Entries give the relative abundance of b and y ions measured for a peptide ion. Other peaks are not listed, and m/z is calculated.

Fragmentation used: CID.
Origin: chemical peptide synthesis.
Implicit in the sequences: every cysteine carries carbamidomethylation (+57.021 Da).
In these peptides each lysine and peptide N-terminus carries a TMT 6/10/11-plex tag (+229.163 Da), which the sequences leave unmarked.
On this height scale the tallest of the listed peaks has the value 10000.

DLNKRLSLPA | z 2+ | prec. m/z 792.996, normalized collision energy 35
345.197[1100] b1
458.281[200] b2
543.345[700] b5^2+
564.359[200] y8^2+
572.324[300] b3
599.887[400] b6^2+
620.901[10000] y9^2+
643.403[3000] b7^2+
656.409[400] y6
699.945[3799] b8^2+
748.472[2500] b9^2+
929.582[200] b4
1013.667[300] y7
1085.683[200] b5
1127.710[300] y8
1240.794[1100] y9
1398.883[300] b8

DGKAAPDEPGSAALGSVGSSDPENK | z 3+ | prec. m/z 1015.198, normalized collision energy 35
345.197[2200] b1
376.276[300] y1
415.760[200] b4^2+
451.279[500] b5^2+
490.319[700] y2
557.319[3201] b7^2+
581.301[100] y9^2+
619.361[100] y3
621.840[1000] b8^2+
670.367[100] b9^2+
698.877[300] b10^2+
709.870[200] y12^2+
716.414[10000] y4
742.393[600] b11^2+
745.388[100] y13^2+
759.477[200] b3
777.912[1899] b12^2+
813.430[4099] b13^2+
830.514[400] b4
831.441[900] y5
869.972[2500] b14^2+
898.483[2200] b15^2+
901.551[2300] b5
918.473[1000] y6
941.999[1200] b16^2+
991.533[1801] b17^2+
1005.505[300] y7
1020.044[200] b18^2+
1062.526[4700] y8
1063.560[2900] b19^2+
1072.021[500] y20^2+
1107.540[800] y21^2+
1113.630[1600] b7
1161.595[1000] y9
1164.590[7798] b21^2+
1242.673[1300] b8
1248.627[800] y10
1277.637[200] b23^2+
1305.648[2300] y11
1334.659[300] b24^2+
1350.198[5698] y24^2+
1396.747[100] b10
1418.732[600] y12
1483.779[100] b11
1489.770[400] y13
1554.816[200] b12
1560.807[100] y14
1625.854[200] b13
1704.860[100] y16
1738.938[100] b14
1801.913[300] y17
1930.956[500] y18

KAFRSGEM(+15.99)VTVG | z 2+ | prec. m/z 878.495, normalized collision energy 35
587.428[1250] b1
617.869[3750] b7^2+
691.387[2500] b8^2+
708.323[2500] y7
740.921[3750] b9^2+
791.445[7500] b10^2+
805.534[2500] b3
840.979[10000] b11^2+

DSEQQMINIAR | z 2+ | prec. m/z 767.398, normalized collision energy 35
246.156[500] y2
345.197[8101] b1
359.240[1600] y3
423.237[100] y7^2+
432.229[2700] b2
473.283[3601] y4
487.266[300] y8^2+
551.787[100] y9^2+
561.272[10000] b3
586.367[3101] y5
595.303[200] y10^2+
689.330[4900] b4
717.408[4199] y6

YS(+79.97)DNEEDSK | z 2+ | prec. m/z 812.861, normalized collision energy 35
376.276[1000] y1
393.234[800] b1
463.308[10000] y2
560.232[600] b2
578.335[1801] y3
675.259[2600] b3
707.377[1500] y4
789.302[600] b4
836.420[500] y5
918.344[700] b5
950.463[5498] y6
1047.387[1300] b6
1065.490[3999] y7
1162.414[4399] b7
1232.488[400] y8
1249.446[100] b8

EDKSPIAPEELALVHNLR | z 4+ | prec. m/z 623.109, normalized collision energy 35
270.156[700] y4^2+
288.203[200] y2
319.690[400] y5^2+
359.213[100] b1
376.232[700] y6^2+
402.246[1100] y3
411.751[600] y7^2+
416.252[100] b3^2+
459.768[500] b4^2+
468.293[700] y8^2+
474.240[500] b2
508.295[100] b5^2+
532.814[200] y9^2+
539.305[4299] y4
564.837[1400] b6^2+
600.355[5298] b7^2+
638.373[3201] y5
645.862[600] y11^2+
672.732[600] y16^3+
696.730[700] b15^3+
713.403[1700] b9^2+
734.744[600] b16^3+
751.457[2400] y6
772.439[700] b17^3+
777.924[10000] b10^2+
822.494[1899] y7
834.466[2700] b11^2+
869.985[6602] b12^2+
926.527[2000] b13^2+
935.578[300] y8
976.061[800] b14^2+
1064.621[100] y9
1199.704[200] b7

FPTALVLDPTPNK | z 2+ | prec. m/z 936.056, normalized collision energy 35
376.276[400] y1
377.239[1100] b1
575.339[200] b3
587.371[2800] y3
646.376[800] b4
688.419[200] y4
759.460[1400] b5
785.472[10000] y5
858.529[1801] b6
900.499[900] y6
971.613[1100] b7
1013.583[1000] y7
1086.640[8398] b8
1112.651[700] y8
1225.735[400] y9
1284.740[500] b10
1296.772[100] y10
1494.873[1200] y12
1495.836[900] b12